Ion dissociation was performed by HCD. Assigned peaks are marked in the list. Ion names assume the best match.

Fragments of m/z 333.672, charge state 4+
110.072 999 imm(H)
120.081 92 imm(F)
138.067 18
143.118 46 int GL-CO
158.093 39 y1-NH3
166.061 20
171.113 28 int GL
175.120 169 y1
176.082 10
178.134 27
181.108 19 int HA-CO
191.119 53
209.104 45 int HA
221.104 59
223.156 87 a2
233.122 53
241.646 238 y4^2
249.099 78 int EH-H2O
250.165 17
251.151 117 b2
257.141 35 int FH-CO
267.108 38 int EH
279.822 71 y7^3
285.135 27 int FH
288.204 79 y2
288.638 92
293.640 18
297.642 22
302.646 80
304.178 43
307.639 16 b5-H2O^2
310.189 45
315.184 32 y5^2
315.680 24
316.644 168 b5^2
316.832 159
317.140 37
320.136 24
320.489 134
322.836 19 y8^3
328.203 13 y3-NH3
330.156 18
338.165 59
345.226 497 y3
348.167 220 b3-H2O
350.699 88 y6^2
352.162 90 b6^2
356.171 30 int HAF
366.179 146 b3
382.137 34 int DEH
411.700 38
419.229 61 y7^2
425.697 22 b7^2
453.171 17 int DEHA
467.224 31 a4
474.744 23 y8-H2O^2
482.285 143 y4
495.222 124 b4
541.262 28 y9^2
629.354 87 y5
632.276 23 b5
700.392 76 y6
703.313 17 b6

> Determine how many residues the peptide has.
Residues: 11.

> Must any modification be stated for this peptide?
No, there is none to report.

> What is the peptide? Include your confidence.
  HLDEHAFHGLR (very high)

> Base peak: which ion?
m/z: 110.072 | Ion: imm(H) | Description: the immonium ion of histidine

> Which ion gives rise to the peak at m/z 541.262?
That peak, m/z 541.262, is y9^2: the last 9 residues (DEHAFHGLR), charge 2+.

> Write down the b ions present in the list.
b2, b3, b4, b5, b6 and b7.